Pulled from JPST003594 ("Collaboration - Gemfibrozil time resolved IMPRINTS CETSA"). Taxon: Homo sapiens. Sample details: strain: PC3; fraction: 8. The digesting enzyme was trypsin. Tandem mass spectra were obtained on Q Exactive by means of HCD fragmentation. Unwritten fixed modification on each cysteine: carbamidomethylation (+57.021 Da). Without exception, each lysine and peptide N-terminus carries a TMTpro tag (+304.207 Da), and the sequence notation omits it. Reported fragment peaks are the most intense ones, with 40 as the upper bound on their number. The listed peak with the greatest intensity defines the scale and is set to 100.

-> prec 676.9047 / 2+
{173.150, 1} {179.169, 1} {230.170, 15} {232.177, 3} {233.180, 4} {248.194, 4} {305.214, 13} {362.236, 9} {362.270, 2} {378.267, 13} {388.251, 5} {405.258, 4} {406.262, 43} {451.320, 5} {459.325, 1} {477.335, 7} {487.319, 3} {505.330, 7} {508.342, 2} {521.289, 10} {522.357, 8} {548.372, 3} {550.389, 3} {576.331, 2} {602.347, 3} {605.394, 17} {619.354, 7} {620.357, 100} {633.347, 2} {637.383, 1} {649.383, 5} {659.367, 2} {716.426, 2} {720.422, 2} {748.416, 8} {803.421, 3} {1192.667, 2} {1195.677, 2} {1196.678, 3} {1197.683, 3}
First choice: TDVQPGK [99%]
Modified residues: only the fixed ones
Formula: C47[13C]14H103N11[15N]4O18
Precursor mass error: -0.6 ppm
Explained intensity: 66%
Taxon: Homo sapiens
Assigned peaks:
{173.150, 1} [unassigned] {179.169, 1} [unassigned] {230.170, 15} [unassigned] {232.177, 3} [unassigned] {233.180, 4} [unassigned] {248.194, 4} [unassigned] {305.214, 13} [tag ion] {362.236, 9} [unassigned] {362.270, 2} [unassigned] {378.267, 13} [a1+] {388.251, 5} [unassigned] {405.258, 4} [unassigned] {406.262, 43} [b1+] {451.320, 5} [y1+] {459.325, 1} [unassigned] {477.335, 7} [unassigned] {487.319, 3} [unassigned] {505.330, 7} [unassigned] {508.342, 2} [y2+] {521.289, 10} [b2+] {522.357, 8} [unassigned] {548.372, 3} [unassigned] {550.389, 3} [unassigned] {576.331, 2} [unassigned] {602.347, 3} [b3-H2O+] {605.394, 17} [y3+] {619.354, 7} [unassigned] {620.357, 100} [b3+] {633.347, 2} [unassigned] {637.383, 1} [unassigned] {649.383, 5} [unassigned] {659.367, 2} [unassigned] {716.426, 2} [y4-NH3+] {720.422, 2} [a4+] {748.416, 8} [b4+] {803.421, 3} [unassigned] {1192.667, 2} [unassigned] {1195.677, 2} [unassigned] {1196.678, 3} [unassigned] {1197.683, 3} [unassigned]